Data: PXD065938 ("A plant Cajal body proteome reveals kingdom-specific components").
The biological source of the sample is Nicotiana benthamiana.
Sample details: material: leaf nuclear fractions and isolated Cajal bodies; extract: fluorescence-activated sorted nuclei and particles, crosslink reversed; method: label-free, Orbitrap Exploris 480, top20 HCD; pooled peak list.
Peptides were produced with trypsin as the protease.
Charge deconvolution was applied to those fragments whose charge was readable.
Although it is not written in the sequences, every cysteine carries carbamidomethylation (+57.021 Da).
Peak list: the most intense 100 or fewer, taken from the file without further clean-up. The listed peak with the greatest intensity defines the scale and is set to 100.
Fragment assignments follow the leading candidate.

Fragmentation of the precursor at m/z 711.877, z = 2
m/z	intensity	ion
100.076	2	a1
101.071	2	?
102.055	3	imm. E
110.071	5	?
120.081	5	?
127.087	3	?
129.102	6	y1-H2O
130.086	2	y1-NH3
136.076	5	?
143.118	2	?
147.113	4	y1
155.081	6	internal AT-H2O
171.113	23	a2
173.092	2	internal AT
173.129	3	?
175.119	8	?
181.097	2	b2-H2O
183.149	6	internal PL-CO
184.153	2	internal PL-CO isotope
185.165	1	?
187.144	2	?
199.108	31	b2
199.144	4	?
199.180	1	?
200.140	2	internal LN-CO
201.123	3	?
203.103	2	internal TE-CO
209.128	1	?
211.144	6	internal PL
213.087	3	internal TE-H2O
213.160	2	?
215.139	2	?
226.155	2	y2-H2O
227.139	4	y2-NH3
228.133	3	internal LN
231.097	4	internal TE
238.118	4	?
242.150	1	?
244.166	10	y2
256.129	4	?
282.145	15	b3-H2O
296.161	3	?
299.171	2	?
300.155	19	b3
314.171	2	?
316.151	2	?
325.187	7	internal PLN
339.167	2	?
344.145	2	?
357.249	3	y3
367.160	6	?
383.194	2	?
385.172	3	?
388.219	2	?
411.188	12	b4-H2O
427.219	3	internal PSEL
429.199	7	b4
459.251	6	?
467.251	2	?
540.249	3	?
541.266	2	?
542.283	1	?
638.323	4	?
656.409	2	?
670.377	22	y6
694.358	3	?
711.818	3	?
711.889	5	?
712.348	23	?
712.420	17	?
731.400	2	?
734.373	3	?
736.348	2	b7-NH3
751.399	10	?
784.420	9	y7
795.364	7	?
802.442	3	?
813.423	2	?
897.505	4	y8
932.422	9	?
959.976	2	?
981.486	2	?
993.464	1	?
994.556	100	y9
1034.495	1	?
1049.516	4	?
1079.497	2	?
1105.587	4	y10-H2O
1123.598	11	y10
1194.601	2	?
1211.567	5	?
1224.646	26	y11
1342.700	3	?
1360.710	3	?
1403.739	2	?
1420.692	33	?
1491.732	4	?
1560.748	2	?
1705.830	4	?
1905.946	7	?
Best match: [Delta:H(2)C(2)]-TATEPLNPSELPK (prob. 70%)